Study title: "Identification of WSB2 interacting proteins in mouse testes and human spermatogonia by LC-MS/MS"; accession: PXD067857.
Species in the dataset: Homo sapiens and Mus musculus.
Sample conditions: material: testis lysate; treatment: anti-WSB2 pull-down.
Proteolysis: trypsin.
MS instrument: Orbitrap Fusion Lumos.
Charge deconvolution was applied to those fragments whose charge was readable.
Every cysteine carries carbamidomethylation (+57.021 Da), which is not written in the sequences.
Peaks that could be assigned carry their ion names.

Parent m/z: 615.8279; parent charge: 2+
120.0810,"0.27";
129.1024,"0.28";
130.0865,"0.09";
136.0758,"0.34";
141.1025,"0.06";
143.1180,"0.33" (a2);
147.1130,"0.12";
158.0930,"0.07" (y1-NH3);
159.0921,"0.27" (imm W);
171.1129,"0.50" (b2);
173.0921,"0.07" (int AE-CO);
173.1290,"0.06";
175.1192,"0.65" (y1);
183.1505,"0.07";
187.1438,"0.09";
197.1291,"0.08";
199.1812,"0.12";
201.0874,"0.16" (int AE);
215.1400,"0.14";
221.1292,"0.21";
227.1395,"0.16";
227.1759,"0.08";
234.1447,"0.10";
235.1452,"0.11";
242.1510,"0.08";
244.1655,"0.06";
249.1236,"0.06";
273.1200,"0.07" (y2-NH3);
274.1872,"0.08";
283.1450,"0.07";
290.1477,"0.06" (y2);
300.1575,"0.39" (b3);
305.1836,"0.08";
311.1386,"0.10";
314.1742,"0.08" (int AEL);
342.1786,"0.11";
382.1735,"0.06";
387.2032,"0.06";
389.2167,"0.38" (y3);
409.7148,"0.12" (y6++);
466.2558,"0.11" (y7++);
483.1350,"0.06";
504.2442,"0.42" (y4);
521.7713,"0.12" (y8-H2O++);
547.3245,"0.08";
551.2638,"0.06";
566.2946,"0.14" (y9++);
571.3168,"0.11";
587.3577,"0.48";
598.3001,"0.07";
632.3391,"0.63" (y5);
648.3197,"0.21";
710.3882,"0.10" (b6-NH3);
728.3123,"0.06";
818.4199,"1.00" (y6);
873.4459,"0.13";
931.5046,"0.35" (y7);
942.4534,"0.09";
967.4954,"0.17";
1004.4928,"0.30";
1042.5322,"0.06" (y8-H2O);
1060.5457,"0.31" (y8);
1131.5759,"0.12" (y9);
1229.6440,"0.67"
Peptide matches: {"VAELWKDVDR": 0.99}
PTMs: none | Formula: C55H87N15O17 | Calculated monoisotopic mass: 1229.6404 Da | Precursor error: +0.7 ppm | Explained intensity: 54% | Bonds covered: 9 of 9 | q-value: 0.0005 | Neutral mass: 1229.641 Da | Peptide ends: one end was not made by the enzyme | Order not shown by the fragments: none